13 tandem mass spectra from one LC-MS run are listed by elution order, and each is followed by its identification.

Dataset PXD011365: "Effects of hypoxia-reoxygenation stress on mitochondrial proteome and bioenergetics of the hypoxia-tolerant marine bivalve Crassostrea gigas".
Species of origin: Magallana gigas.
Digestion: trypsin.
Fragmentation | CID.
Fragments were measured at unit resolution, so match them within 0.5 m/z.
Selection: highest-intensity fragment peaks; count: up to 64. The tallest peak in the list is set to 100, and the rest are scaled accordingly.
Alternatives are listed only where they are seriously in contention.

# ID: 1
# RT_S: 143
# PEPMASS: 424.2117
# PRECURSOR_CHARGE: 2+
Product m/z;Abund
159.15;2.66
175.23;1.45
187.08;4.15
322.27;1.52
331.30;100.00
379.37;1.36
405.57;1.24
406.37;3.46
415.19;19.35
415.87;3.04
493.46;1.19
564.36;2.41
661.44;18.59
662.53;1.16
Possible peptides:
1. DAPATTGSK 90%
Marked peaks: 331.30 -> y7++, 415.19 -> precursor-H2O++, 661.44 -> y7+, 187.08 -> b2+, 159.15 -> a2+, 564.36 -> y6+, 662.53 -> y7+ M+1

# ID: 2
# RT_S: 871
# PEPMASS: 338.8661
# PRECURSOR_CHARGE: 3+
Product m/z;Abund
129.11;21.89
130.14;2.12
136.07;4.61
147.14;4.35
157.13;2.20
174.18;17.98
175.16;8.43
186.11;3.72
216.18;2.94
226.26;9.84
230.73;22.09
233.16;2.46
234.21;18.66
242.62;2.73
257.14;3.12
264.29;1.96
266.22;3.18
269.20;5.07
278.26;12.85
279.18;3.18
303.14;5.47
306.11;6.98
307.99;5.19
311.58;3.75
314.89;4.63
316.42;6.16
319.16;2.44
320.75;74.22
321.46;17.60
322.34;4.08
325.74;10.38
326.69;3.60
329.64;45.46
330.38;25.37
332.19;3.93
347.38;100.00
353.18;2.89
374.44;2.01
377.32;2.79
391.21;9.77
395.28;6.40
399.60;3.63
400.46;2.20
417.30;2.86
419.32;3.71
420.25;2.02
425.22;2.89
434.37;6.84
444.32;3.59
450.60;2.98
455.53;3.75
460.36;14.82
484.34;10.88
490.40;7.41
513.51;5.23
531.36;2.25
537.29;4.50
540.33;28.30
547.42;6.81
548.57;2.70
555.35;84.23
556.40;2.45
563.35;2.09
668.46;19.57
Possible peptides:
1. KPEEAIISK 99%
Marked peaks: 347.38 -> y3+, 555.35 -> b5+, 230.73 -> y4++, 129.11 -> y1-H2O+, 668.46 -> b6+, 234.21 -> y2+, 174.18 -> y3++, 460.36 -> y4+, 278.26 -> b5++, 484.34 -> b4+, 325.74 -> b6-H2O++, 226.26 -> b2+, 391.21 -> b7++, 395.28 -> y7++, 147.14 -> y1+, 266.22 -> y5++, 216.18 -> y2-H2O+, 556.40 -> b5+ M+1, 531.36 -> y5+

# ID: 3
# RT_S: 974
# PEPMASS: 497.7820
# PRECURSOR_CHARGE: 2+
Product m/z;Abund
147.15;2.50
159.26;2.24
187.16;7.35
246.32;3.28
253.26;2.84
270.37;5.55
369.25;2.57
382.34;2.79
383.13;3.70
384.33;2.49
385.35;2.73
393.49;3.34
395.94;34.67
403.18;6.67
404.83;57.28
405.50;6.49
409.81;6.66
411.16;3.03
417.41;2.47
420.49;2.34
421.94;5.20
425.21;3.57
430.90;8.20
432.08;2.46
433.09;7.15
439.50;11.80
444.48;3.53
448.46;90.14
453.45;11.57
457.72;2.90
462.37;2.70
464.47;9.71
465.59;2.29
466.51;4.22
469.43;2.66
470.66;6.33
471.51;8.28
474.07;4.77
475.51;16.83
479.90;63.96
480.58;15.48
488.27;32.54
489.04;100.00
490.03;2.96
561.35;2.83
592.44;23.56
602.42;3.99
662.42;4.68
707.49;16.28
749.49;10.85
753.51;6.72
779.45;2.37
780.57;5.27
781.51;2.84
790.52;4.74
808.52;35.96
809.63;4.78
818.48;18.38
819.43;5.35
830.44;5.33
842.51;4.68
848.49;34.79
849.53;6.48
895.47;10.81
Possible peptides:
1. VSTDKAFVK 99%
Marked peaks: 489.04 -> precursor-H2O++, 448.46 -> y8++, 404.83 -> y7++, 808.52 -> y7+, 848.49 -> b8+, 395.94 -> y7-H2O++, 592.44 -> y5+, 707.49 -> y6+, 439.50 -> y8-H2O++, 749.49 -> b7+, 895.47 -> y8+, 464.47 -> y4+, 187.16 -> b2+, 403.18 -> b4+, 849.53 -> b8+ M+1, 830.44 -> b8-H2O+, 809.63 -> y7+ M+1, 790.52 -> y7-H2O+, 602.42 -> b6+, 246.32 -> y2+, 147.15 -> y1+, 465.59 -> y4+ M+1, 159.26 -> a2+

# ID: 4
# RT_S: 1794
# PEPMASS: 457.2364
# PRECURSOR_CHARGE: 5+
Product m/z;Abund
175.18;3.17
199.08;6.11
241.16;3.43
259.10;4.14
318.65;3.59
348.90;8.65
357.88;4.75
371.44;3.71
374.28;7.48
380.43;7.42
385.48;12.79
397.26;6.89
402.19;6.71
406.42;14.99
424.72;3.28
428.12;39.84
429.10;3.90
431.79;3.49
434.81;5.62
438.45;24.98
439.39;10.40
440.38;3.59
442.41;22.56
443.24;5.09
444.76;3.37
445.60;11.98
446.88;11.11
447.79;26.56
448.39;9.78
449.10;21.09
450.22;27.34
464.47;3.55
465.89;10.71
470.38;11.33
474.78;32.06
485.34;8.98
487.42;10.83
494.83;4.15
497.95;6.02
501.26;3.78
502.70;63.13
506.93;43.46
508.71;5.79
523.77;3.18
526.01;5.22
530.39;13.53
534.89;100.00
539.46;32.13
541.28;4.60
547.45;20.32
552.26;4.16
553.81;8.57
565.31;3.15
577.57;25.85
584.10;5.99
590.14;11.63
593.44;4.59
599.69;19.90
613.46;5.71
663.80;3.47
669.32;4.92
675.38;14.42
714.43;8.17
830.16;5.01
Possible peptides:
1. (ac)-SEEKKDEIKPESSEHINLK 95%
Marked peaks: 428.12 -> y11+++, 577.57 -> y10++, 675.38 -> b17+++ or y17+++, 385.48 -> y10+++, 470.38 -> y4-NH3+, 487.42 -> y4+, 465.89 -> y12+++, 553.81 -> b14+++, 374.28 -> y3+, 259.10 -> b2+, 241.16 -> b2-H2O+, 565.31 -> b9++

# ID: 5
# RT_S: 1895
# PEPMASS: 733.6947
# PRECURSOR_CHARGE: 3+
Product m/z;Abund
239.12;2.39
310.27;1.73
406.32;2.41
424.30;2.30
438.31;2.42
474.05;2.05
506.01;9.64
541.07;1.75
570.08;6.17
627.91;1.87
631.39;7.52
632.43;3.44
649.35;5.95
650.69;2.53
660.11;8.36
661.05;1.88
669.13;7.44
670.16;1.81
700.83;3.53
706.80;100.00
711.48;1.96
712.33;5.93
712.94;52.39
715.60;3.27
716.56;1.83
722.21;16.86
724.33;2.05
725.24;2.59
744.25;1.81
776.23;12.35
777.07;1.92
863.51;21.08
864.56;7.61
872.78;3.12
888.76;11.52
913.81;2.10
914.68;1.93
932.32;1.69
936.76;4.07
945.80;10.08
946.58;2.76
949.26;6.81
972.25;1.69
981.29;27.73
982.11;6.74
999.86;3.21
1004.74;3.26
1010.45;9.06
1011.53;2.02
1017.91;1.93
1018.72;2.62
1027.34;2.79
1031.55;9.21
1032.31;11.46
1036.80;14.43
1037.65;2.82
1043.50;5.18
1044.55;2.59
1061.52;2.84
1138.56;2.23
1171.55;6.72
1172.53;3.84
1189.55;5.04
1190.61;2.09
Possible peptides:
1. HTANPQPWEKM(ox)PQTVQYK 99%
Marked peaks: 981.29 -> y16++, 863.51 -> y7+, 776.23 -> y12++, 888.76 -> y14++, 945.80 -> y15++ or b16++, 506.01 -> y8++, 1031.55 -> y17++, 1010.45 -> y8+, 660.11 -> b11-H2O++, 864.56 -> y7+ M+1, 631.39 -> b6-H2O+, 1171.55 -> b10-H2O+, 570.08 -> y9++, 649.35 -> b6+, 1043.50 -> b9-H2O+, 1189.55 -> b10+, 1172.53 -> b10-H2O+ M+1, 632.43 -> b6-H2O+ M+1, 1061.52 -> b9+, 1044.55 -> b9-H2O+ M+1, 438.31 -> y3+, 239.12 -> b2+, 424.30 -> b4+, 1138.56 -> y9+, 1190.61 -> b10+ M+1, 1011.53 -> y8+ M+1

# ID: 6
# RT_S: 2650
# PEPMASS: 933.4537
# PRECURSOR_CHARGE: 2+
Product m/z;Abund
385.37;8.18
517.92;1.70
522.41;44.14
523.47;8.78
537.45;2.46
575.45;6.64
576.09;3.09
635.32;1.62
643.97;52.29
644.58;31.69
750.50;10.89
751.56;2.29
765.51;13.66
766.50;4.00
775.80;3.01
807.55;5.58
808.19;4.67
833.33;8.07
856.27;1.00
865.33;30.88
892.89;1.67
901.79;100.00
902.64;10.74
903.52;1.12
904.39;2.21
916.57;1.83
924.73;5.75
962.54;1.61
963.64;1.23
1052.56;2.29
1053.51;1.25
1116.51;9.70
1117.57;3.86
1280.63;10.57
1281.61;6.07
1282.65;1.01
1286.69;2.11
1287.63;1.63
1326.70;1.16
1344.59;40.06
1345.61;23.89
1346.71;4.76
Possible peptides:
1. GM(ox)YPDPARPDIDLRPH 90%
Marked peaks: 643.97 -> y11++, 522.41 -> y4+, 1344.59 -> b12+, 865.33 -> y7+, 1345.61 -> b12+ M+1, 750.50 -> y6+, 1116.51 -> b10+, 523.47 -> y4+ M+1, 807.55 -> b14++, 1117.57 -> b10+ M+1, 751.56 -> y6+ M+1, 904.39 -> b8+, 1286.69 -> y11+, 1287.63 -> y11+ M+1

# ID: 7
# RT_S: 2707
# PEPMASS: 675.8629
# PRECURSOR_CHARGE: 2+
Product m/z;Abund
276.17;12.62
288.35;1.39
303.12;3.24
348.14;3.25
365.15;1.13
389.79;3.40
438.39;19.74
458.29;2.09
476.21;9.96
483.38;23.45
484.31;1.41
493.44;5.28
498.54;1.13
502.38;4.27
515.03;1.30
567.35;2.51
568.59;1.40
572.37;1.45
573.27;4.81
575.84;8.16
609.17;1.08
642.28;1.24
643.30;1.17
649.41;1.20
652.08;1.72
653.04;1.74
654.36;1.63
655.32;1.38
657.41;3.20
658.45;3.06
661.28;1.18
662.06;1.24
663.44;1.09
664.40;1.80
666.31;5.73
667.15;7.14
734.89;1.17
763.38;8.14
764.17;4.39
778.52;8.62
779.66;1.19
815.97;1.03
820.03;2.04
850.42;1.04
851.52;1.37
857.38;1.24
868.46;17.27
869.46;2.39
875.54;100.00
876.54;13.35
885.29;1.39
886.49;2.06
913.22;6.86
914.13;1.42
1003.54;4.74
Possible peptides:
1. LSFKPNGIGFDR 99%
Marked peaks: 875.54 -> y8+, 438.39 -> y8++, 876.54 -> y8+ M+1, 476.21 -> b4+, 778.52 -> y7+, 575.84 -> y10++, 573.27 -> b5+, 1003.54 -> y9+, 502.38 -> y9++, 389.79 -> y7++, 348.14 -> b3+, 458.29 -> b4-H2O+, 886.49 -> a9+, 779.66 -> y7+ M+1

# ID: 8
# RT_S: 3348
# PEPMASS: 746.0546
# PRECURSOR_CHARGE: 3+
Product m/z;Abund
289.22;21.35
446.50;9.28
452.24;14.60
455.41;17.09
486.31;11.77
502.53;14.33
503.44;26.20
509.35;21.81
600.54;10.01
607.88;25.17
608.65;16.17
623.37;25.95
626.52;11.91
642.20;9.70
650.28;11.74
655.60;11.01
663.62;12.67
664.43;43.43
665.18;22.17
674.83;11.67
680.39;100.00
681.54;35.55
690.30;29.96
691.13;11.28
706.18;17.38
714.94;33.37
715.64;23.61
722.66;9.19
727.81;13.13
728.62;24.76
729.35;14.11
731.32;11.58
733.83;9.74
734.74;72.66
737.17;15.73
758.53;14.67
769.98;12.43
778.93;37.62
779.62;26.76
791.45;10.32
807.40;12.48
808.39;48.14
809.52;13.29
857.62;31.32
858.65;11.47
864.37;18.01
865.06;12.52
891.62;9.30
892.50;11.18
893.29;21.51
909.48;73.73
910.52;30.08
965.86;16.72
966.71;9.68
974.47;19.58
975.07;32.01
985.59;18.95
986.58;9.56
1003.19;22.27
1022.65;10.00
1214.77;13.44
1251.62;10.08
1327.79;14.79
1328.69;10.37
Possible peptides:
1. IIRDFIVQGGDITQGNGYGGR 99%
Marked peaks: 680.39 -> y7+, 909.48 -> y9+, 808.39 -> y8+, 664.43 -> b12++, 778.93 -> b14++, 681.54 -> y7+ M+1, 714.94 -> b13++, 857.62 -> b7+, 910.52 -> y9+ M+1, 690.30 -> y14++, 623.37 -> y6+, 607.88 -> b11++, 1003.19 -> b19++, 509.35 -> y5+, 893.29 -> b17++, 289.22 -> y3+, 974.47 -> b18++, 985.59 -> b8+, 706.18 -> b13-H2O++, 455.41 -> y9++, 1327.79 -> b12+, 758.53 -> b6+, 452.24 -> y4+, 1214.77 -> b11+, 809.52 -> y8+ M+1, 807.40 -> b15++, 769.98 -> b14-H2O++, 626.52 -> y13++, 858.65 -> b7+ M+1, 892.50 -> y9-NH3+, 655.60 -> b12-H2O++, 1328.69 -> b12+ M+1, 791.45 -> y8-NH3+, 1251.62 -> y13+, 1022.65 -> y10+ or b20-H2O++, 986.58 -> b8+ M+1

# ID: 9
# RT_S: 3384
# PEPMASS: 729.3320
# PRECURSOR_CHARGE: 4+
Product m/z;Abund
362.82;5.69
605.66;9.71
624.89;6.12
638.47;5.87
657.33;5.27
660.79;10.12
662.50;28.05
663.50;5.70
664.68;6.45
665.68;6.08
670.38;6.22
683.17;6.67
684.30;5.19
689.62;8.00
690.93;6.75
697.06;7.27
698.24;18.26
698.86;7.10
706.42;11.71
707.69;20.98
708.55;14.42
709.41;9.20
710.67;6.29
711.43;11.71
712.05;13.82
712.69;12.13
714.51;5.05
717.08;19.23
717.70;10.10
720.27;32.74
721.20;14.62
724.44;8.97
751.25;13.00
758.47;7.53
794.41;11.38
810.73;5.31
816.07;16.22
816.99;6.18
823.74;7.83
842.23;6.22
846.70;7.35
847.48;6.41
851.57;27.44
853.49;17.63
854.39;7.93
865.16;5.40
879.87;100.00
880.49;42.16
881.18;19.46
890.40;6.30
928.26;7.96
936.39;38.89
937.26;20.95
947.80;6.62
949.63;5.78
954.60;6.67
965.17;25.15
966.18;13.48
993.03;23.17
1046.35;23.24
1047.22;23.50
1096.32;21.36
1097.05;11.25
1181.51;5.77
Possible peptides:
1. KWMMEHEENLSATPDEYVPYSTTR 90%
Marked peaks: 880.49 -> b22+++, 965.17 -> b16++, 1046.35 -> b17++, 1096.32 -> b18++ or y19-H2O++, 698.24 -> b17+++, 724.44 -> y6+, 362.82 -> y6++

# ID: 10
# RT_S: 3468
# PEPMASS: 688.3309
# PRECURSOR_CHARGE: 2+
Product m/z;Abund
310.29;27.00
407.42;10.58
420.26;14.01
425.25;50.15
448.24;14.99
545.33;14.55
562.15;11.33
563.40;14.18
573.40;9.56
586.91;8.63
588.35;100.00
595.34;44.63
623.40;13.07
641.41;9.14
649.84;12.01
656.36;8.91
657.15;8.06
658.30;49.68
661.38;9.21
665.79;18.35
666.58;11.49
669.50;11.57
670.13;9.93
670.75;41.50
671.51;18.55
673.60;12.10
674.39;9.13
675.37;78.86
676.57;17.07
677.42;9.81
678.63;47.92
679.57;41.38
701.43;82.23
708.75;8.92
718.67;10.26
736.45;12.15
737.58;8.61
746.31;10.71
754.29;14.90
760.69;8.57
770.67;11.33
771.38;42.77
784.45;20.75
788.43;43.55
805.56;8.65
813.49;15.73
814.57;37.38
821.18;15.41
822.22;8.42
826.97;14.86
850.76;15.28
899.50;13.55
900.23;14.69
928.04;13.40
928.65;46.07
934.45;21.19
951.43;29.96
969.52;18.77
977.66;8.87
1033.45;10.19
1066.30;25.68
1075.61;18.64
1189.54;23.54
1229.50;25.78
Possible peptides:
1. GENFNIIYDYK 99%
Marked peaks: 588.35 -> y4+, 701.43 -> y5+, 675.37 -> b6+, 425.25 -> y3+, 658.30 -> b6-NH3+, 928.65 -> y7+, 595.34 -> y9++, 788.43 -> b7+, 771.38 -> b7-NH3+, 814.57 -> y6+, 951.43 -> b8+, 310.29 -> y2+, 1229.50 -> b10+, 1189.54 -> y9+, 934.45 -> b8-NH3+, 1075.61 -> y8+, 448.24 -> b4+, 545.33 -> b5-NH3+, 420.26 -> a4+, 562.15 -> b5+

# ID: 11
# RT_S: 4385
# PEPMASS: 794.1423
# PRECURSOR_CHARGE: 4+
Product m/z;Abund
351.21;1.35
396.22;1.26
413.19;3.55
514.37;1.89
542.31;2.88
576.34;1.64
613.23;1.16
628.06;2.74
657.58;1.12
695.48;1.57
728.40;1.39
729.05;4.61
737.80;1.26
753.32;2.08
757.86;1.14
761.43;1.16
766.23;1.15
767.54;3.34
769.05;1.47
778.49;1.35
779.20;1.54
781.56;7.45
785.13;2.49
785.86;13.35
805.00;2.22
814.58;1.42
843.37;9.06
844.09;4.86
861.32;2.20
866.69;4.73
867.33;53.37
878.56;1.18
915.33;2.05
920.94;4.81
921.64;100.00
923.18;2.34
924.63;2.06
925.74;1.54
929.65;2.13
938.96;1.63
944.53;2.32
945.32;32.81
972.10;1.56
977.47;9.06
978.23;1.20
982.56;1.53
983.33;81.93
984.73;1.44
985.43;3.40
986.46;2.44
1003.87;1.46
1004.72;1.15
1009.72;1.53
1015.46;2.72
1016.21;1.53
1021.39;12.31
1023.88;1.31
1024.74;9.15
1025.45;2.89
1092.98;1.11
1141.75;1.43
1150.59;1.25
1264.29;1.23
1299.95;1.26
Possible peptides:
1. LNNAYADLDTLLTKEEDLSETEEYKAGK 90%
Marked peaks: 843.37 -> y22+++, 729.05 -> y19+++, 413.19 -> b4+, 985.43 -> y17++, 628.06 -> y11++, 805.00 -> y21+++

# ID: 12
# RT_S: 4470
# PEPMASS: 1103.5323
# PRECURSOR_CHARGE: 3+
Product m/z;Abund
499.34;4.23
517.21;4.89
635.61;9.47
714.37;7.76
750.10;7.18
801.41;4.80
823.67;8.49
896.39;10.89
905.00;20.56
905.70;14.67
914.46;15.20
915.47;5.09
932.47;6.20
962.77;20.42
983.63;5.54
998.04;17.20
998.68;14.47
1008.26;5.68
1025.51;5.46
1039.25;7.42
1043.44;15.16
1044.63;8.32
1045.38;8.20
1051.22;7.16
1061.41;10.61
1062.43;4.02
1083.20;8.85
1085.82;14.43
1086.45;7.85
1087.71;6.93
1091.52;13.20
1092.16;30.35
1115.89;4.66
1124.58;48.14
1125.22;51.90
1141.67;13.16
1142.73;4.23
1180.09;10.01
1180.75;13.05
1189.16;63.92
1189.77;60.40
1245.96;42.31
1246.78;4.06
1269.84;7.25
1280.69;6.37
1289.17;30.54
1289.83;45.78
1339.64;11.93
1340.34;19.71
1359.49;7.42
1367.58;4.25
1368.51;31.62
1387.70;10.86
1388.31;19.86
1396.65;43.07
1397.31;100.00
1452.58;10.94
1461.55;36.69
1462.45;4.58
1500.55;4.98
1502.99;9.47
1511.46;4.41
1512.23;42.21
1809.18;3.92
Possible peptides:
1. TGQTEGGTSIEGPVADYFNDKGTGFQYLSLR 99%
Marked peaks: 1189.16 -> y21++, 1124.58 -> y20++, 1396.65 -> y26++, 1245.96 -> y22++, 1461.55 -> y27++, 1368.51 -> y25++, 1289.17 -> y23++, 905.00 -> y15++, 962.77 -> y16++ or b19++, 998.04 -> y17++, 914.46 -> b10-H2O+, 1043.44 -> b11-H2O+, 1141.67 -> y10+, 1339.64 -> y24++, 1387.70 -> y26-H2O++, 1061.41 -> b11+, 1180.09 -> y21-H2O++, 1502.99 -> y28-H2O++ or b29-NH3++, 635.61 -> y11++, 823.67 -> y14++ or b17-H2O++, 1044.63 -> b11-H2O+ M+1, 714.37 -> b8-H2O+, 1269.84 -> y11+, 932.47 -> b10+, 1008.26 -> y28+++, 983.63 -> y8+, 1500.55 -> b16+, 517.21 -> b5+, 801.41 -> b9-H2O+, 1511.46 -> b29++, 499.34 -> b5-H2O+, 1142.73 -> y10+ M+1, 1062.43 -> b11+ M+1

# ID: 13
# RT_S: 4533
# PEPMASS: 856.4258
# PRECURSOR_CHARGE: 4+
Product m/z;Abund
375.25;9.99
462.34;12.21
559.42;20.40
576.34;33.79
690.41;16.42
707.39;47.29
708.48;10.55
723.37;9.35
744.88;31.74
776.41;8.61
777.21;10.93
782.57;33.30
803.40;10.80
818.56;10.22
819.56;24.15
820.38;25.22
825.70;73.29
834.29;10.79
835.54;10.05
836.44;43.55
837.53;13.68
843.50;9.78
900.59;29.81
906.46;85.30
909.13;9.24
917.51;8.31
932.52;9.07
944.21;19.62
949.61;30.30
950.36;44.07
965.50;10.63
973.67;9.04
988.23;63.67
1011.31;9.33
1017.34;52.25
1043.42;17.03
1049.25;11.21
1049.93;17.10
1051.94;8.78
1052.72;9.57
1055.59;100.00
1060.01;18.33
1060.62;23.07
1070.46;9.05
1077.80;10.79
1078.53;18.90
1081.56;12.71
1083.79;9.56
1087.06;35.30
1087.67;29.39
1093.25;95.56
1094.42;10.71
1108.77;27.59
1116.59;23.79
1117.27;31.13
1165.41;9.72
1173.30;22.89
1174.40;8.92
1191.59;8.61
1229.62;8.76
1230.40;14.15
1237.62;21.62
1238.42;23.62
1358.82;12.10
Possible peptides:
1. IM(ox)KPQGEKPDEFESSISQALLELEMNSDLK 90%
Marked peaks: 1093.25 -> b29+++, 906.46 -> b24+++, 825.70 -> b22+++, 988.23 -> b26+++, 707.39 -> y6+, 836.44 -> y7+, 576.34 -> y5+, 782.57 -> b21+++ or b7-H2O+, 744.88 -> b20+++, 949.61 -> y8+, 1116.59 -> b20++, 1173.30 -> b21++, 1237.62 -> b22++, 1078.53 -> y9+, 1060.01 -> b19++, 690.41 -> y6-NH3+, 837.53 -> y7+ M+1, 462.34 -> y4+, 1358.82 -> b24++ or y12-NH3+, 1077.80 -> y19++, 708.48 -> y6+ M+1, 375.25 -> y3+, 932.52 -> y8-NH3+, 1191.59 -> y10+